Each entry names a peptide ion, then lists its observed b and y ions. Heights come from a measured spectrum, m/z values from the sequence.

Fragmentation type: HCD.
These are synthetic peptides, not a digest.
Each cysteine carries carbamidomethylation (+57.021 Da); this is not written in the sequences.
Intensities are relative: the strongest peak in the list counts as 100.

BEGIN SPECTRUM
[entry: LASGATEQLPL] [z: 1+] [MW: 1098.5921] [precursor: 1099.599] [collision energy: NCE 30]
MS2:
m/z 229.155, I 52, ion y2
m/z 329.182, I 8, ion b4
m/z 342.239, I 7, ion y3
m/z 400.219, I 20, ion b5
m/z 501.267, I 19, ion b6
m/z 630.309, I 30, ion b7
m/z 758.368, I 100, ion b8
m/z 871.452, I 59, ion b9
END SPECTRUM

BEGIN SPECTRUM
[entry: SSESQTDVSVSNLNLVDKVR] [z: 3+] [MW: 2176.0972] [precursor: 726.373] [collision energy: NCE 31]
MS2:
m/z 175.071, I 74, ion b2
m/z 175.119, I 40, ion y1
m/z 274.187, I 16, ion y2
m/z 304.114, I 49, ion b3
m/z 365.235, I 2, ion y6^2+
m/z 391.146, I 23, ion b4
m/z 402.282, I 73, ion y3
m/z 422.256, I 2, ion y7^2+
m/z 478.798, I 4, ion y8^2+
m/z 517.309, I 48, ion y4
m/z 519.205, I 12, ion b5
m/z 535.819, I 4, ion y9^2+
m/z 579.336, I 42, ion y10^2+
m/z 616.378, I 53, ion y5
m/z 620.252, I 6, ion b6
m/z 628.870, I 26, ion y11^2+
m/z 672.386, I 94, ion y12^2+
m/z 721.920, I 49, ion y13^2+
m/z 729.462, I 38, ion y6
m/z 779.433, I 52, ion y14^2+
m/z 829.957, I 100, ion y15^2+
m/z 834.348, I 4, ion b8
m/z 843.505, I 91, ion y7
m/z 893.987, I 23, ion y16^2+
m/z 937.503, I 43, ion y17^2+
m/z 956.589, I 28, ion y8
m/z 1002.024, I 11, ion y18^2+
m/z 1070.632, I 31, ion y9
m/z 1157.664, I 98, ion y10
m/z 1256.732, I 25, ion y11
m/z 1343.764, I 42, ion y12
m/z 1442.833, I 4, ion y13
END SPECTRUM

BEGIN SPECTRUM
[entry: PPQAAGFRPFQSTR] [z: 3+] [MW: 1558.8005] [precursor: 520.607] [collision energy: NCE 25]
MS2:
m/z 175.119, I 5, ion y1
m/z 195.113, I 5, ion b2
m/z 323.171, I 5, ion b3
m/z 368.193, I 3, ion y6^2+
m/z 394.208, I 2, ion b4
m/z 413.222, I 8, ion b8^2+
m/z 465.246, I 3, ion b5
m/z 519.778, I 2, ion y8^2+
m/z 522.267, I 2, ion b6
m/z 548.288, I 14, ion y9^2+
m/z 583.807, I 19, ion y10^2+
m/z 599.312, I 2, ion b11^2+
m/z 619.325, I 44, ion y11^2+
m/z 642.828, I 2, ion b12^2+
m/z 683.355, I 44, ion y12^2+
m/z 693.352, I 3, ion b13^2+
m/z 731.881, I 100, ion y13^2+
m/z 735.378, I 8, ion y6
END SPECTRUM

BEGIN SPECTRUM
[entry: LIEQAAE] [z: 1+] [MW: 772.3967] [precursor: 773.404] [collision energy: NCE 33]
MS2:
m/z 148.060, I 25, ion y1
m/z 219.098, I 28, ion y2
m/z 227.175, I 100, ion b2
m/z 290.135, I 12, ion y3
m/z 356.218, I 50, ion b3
m/z 418.193, I 20, ion y4
m/z 484.277, I 27, ion b4
m/z 547.236, I 7, ion y5
m/z 555.314, I 45, ion b5
m/z 626.351, I 8, ion b6
END SPECTRUM

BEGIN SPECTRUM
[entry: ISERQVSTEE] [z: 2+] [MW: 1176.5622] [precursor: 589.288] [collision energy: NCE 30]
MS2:
m/z 148.060, I 64, ion y1
m/z 201.123, I 17, ion b2
m/z 277.103, I 31, ion y2
m/z 357.201, I 7, ion b6^2+
m/z 378.151, I 19, ion y3
m/z 400.717, I 7, ion b7^2+
m/z 451.241, I 8, ion b8^2+
m/z 465.183, I 15, ion y4
m/z 486.267, I 13, ion b4
m/z 515.762, I 9, ion b9^2+
m/z 614.326, I 19, ion b5
m/z 713.394, I 100, ion b6
m/z 800.426, I 63, ion b7
m/z 848.411, I 8, ion y7
m/z 901.474, I 77, ion b8
m/z 977.453, I 19, ion y8
m/z 1030.516, I 71, ion b9
m/z 1064.485, I 35, ion y9
END SPECTRUM

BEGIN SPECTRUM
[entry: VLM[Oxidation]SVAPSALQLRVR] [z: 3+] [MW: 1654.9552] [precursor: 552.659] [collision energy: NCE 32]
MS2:
m/z 175.119, I 4, ion y1
m/z 213.160, I 14, ion b2
m/z 360.195, I 5, ion b3
m/z 447.227, I 2, ion b4
m/z 471.796, I 2, ion y8^2+
m/z 520.322, I 43, ion y9^2+
m/z 555.841, I 64, ion y10^2+
m/z 605.375, I 30, ion y11^2+
m/z 648.891, I 100, ion y12^2+
m/z 722.409, I 64, ion y13^2+
m/z 778.951, I 5, ion y14^2+
m/z 1039.637, I 3, ion y9
END SPECTRUM